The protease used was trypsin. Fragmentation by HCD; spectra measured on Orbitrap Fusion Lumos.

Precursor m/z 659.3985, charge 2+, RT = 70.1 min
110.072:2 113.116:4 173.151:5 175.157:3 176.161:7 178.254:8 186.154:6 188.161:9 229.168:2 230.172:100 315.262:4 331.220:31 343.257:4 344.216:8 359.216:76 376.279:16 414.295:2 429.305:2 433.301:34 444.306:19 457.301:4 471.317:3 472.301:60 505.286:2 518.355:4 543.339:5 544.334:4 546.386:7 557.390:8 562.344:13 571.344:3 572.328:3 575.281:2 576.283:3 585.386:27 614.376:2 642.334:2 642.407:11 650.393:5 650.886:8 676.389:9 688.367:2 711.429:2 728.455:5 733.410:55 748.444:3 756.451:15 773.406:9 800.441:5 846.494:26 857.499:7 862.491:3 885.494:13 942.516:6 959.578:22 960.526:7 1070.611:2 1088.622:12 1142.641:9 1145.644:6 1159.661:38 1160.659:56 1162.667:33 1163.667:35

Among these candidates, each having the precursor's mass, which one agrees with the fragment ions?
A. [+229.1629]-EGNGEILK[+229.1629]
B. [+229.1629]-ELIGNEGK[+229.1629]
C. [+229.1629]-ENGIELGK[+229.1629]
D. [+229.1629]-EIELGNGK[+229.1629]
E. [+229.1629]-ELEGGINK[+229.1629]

B - [+229.1629]-ELIGNEGK[+229.1629]. Totals of matched b and y ions: 4 for A, 14 for B, 7 for C, 8 for D and 6 for E.

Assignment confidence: 0.99
Peak assignments:
intact tag	230.17
a(1)	331.22
b(1)	359.22
y(1)	376.28
y(2)	433.30
a(2)	444.31
b(2)	472.30
y(3)-H2O	544.33
a(3)	557.39
y(3)	562.34
b(3)	585.39
b(4)	642.41
precursor-H2O(2+)	650.39
precursor-NH3(2+)	650.89
y(4)	676.39
a(5)	728.46
y(5)	733.41
b(5)	756.45
y(6)	846.49
a(6)	857.50
b(6)	885.49
b(7)	942.52
y(7)	959.58